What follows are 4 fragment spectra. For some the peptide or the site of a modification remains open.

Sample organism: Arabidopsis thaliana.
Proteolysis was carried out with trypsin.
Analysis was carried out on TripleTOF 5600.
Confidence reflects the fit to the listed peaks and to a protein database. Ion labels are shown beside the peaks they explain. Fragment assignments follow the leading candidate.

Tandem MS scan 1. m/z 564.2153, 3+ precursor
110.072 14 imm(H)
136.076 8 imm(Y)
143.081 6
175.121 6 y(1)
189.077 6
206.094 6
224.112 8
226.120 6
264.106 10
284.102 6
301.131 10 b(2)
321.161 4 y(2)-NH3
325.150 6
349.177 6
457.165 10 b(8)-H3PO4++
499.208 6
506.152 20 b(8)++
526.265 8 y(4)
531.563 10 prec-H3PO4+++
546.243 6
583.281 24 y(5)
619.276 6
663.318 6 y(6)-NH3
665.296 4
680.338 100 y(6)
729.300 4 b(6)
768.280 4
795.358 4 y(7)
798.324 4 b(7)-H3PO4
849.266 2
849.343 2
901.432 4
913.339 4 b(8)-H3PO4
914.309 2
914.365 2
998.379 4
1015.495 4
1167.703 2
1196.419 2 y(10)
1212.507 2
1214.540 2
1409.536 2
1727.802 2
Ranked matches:
1) YHGHSM(+15.99)S(+79.97)DPGSTYR, about even
2) YHGHS(+79.97)M(+15.99)SDPGSTYR, about even
Positional isomers that this scan does not fully resolve.

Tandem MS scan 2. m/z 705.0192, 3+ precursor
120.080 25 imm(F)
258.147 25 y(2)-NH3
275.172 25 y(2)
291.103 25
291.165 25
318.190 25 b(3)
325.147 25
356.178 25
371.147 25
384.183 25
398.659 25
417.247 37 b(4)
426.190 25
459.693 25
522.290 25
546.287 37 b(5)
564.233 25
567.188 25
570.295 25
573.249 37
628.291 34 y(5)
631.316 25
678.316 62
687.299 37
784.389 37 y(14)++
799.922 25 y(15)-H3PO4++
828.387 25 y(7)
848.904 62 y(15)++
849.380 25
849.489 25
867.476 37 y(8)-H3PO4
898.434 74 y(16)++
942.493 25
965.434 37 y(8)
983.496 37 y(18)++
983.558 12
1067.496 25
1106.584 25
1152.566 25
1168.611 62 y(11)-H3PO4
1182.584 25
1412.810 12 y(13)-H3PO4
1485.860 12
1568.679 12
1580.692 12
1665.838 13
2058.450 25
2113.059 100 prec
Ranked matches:
1) FGIVEGLMTTVHSIT(+79.97)ATQK, about even
2) FGIVEGLMTTVHSITAT(+79.97)QK, less likely
3) FGIVEGLMTTVHS(+79.97)ITATQK, less likely
Positional isomers that this scan does not fully resolve.

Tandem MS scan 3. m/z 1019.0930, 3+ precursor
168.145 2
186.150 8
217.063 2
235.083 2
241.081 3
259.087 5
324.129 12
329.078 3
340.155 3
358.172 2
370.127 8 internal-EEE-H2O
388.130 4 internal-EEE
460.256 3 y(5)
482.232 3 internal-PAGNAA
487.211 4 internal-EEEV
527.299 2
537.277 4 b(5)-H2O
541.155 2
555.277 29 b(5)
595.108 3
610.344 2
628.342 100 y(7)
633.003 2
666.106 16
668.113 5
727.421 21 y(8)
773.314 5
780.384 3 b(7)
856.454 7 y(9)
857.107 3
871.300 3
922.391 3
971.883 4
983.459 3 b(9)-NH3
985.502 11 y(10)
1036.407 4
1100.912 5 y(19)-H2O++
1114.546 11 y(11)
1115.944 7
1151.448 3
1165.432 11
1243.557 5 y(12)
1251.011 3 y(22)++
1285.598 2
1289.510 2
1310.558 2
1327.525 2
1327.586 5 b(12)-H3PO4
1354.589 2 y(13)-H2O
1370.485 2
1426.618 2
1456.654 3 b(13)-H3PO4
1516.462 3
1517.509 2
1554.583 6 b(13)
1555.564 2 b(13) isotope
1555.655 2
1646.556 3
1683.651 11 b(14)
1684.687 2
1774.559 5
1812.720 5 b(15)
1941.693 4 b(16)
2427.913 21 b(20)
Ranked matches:
1) TPNIEPQGYS(+79.97)EEEEEEEEEVPAGNAAK, highly likely
Mods: phosphorylation on S10
Molecular formula: C124H188N31O57P
Calculated monoisotopic mass: 3054.2503 Da
Cleavages seen: 11 of 26
Protein: Histone deacetylase HDT1 (HDT1, Q9FVE6)

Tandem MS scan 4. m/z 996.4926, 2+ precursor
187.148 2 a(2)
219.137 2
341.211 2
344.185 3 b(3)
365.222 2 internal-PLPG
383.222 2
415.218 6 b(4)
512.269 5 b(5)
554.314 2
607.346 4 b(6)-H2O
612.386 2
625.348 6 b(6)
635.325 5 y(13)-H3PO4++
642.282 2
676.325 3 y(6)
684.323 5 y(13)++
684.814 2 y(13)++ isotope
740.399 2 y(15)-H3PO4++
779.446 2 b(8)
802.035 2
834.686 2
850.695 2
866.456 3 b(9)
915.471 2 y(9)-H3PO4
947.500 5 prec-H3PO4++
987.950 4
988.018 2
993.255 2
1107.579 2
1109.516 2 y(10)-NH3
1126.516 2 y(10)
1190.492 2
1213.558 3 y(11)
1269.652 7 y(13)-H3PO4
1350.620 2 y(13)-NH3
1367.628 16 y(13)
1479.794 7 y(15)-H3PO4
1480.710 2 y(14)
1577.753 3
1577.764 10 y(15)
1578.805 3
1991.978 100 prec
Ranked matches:
1) TLEAPLPGSLS(+79.97)AVNNATTR, about even
2) TLEAPLPGSLSAVNNAT(+79.97)TR, less likely
3) TLEAPLPGSLSAVNNATT(+79.97)R, less likely
Positional isomers that this scan does not fully resolve.